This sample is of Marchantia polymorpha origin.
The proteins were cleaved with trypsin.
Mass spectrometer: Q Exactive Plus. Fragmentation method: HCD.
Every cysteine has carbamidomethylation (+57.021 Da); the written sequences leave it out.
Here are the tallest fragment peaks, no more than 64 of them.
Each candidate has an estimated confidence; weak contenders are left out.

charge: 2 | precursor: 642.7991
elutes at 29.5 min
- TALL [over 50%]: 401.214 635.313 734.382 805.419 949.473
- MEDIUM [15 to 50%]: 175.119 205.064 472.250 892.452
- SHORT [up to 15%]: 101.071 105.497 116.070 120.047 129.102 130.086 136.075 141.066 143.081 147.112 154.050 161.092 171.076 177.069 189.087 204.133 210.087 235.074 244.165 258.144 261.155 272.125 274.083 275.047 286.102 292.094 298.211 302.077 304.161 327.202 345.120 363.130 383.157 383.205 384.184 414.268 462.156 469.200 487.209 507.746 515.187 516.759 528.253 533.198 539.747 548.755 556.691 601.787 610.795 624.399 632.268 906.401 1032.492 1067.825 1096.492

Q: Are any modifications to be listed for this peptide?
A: Yes. Present: oxidation on M3.

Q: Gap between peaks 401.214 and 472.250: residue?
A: Gap of 71.036 observed, consistent with residue mass 71.037 for alanine (A).

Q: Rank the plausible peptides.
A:
1) TSM(+15.99)GSAVYAPER	99%

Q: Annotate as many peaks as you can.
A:
- immonium Y, 136.075
- a2, 161.092
- b2-H2O, 171.076
- y1, 175.119
- int(M(+15.99)G-CO), 177.069
- b2, 189.087
- int(M(+15.99)G), 205.064
- int(SM(+15.99)), 235.074
- int(SAV), 258.144
- b3-CH4SO, 272.125
- int(SM(+15.99)G-H2O), 274.083
- int(SM(+15.99)G), 292.094
- y2, 304.161
- int(M(+15.99)GSA), 363.130
- y3-H2O, 383.205
- y3-NH3, 384.184
- y3, 401.214
- y4, 472.250
- y10-CH4SO++, 516.759
- b6-H2O, 533.198
- y10-H2O++, 539.747
- y10++, 548.755
- precursor-CH4SO++, 610.795
- b7-H2O, 632.268
- y5, 635.313
- y6, 734.382
- y7, 805.419
- y8, 892.452
- y9, 949.473

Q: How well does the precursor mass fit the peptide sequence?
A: The m/z should be 642.7981 in theory, so the error is +1.6 ppm.

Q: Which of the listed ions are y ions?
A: y1, y2, y3, y4, y5, y6, y7, y8, y9 and y10.

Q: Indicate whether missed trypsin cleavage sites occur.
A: Zero missed sites.